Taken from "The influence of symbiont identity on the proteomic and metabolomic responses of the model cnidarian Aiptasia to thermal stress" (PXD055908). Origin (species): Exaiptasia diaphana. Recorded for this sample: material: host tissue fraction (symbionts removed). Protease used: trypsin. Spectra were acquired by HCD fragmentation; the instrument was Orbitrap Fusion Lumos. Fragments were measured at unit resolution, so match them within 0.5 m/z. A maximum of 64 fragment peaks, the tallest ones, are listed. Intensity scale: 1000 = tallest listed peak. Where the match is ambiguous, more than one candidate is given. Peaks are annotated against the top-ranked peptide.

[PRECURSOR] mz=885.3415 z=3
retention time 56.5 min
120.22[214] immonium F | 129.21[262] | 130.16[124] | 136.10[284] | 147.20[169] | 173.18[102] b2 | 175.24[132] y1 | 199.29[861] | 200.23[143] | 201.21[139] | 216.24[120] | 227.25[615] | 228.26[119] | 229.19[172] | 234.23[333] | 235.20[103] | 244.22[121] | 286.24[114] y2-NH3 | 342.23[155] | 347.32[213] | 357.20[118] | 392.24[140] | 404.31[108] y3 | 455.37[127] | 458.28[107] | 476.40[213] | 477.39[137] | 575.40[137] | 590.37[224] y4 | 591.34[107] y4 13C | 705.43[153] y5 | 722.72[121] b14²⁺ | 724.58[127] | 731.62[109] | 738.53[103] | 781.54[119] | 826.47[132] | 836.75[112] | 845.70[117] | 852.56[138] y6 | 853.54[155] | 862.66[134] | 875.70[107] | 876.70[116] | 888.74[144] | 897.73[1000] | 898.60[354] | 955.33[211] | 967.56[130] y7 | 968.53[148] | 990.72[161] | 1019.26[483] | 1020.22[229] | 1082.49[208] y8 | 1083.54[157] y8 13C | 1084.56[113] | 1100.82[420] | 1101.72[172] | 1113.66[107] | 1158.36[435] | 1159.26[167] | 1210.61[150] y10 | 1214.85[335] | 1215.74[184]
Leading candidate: TAGDSC[Carbamidomethyl]GTC[Carbamidomethyl]GFTNDGADDFDWTQR (confidence 0.90)
Modifications: carbamidomethylation on C6 and carbamidomethylation on C9
Calculated mass: 2653.0082 Da
Mass error: -2.1 ppm
Matched intensity: 16%
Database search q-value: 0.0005
Stretches of unproven order: T1-A2, G3-D14, G15-A16, T22-Q23